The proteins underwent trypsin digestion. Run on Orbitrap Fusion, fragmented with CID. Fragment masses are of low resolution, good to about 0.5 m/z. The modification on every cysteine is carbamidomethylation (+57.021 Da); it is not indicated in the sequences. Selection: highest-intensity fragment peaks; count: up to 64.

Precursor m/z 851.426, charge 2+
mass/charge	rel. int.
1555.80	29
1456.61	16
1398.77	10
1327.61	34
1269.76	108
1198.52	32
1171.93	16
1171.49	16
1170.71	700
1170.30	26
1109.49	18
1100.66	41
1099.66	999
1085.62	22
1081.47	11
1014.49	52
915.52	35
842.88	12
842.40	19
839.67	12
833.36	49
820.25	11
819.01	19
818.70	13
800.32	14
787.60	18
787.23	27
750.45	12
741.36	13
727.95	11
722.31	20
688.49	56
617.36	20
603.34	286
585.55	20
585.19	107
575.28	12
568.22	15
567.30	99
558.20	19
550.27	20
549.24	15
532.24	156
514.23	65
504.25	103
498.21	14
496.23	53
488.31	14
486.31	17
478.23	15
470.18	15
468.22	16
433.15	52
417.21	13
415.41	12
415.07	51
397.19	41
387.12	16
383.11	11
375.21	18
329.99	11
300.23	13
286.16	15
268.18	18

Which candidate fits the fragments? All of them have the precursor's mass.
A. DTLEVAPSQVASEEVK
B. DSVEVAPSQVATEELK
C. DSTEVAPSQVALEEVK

Option: C; peptide: DSTEVAPSQVALEEVK. Matched ions (b and y): 9 for A, 2 for B and 23 for C.

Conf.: very strong, 99%
Matched peaks: 415.07: b4-18 | 433.15: b4 | 504.25: y4 | 514.23: b5-18 | 532.24: b5 | 550.27: y10^2 | 585.19: b6-18 | 603.34: b6 | 617.36: y5 | 688.49: y6 | 1014.49: b10 | 1085.62: b11 | 1099.66: y10 | 1100.66: y10 isotope | 1170.71: y11 | 1198.52: b12 | 1269.76: y12 | 1327.61: b13 | 1555.80: b15